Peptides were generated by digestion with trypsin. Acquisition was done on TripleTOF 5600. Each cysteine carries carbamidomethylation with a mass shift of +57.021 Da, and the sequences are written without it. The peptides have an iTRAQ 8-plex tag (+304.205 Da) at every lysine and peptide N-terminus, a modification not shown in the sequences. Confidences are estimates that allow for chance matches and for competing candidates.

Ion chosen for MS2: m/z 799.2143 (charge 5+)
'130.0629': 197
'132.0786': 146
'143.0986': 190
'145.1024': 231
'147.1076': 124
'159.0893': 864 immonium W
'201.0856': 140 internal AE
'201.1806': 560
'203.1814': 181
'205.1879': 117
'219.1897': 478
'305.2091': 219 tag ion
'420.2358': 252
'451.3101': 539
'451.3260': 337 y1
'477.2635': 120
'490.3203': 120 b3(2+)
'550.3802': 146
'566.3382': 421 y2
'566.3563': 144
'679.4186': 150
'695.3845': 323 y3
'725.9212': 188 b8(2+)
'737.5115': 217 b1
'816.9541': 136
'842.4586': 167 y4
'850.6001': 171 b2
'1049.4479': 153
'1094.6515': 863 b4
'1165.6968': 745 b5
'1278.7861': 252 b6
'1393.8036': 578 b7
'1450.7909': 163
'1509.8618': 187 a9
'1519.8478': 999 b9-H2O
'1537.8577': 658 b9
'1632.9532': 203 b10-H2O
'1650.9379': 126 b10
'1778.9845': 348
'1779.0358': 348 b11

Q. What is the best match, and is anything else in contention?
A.
- KIEDAIDGSIQWLDSNQLAEADEFEDK [0.99]

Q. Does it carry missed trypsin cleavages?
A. Missed cleavages: 1; C-terminal to K1.

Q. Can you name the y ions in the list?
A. y1, y2, y3 and y4.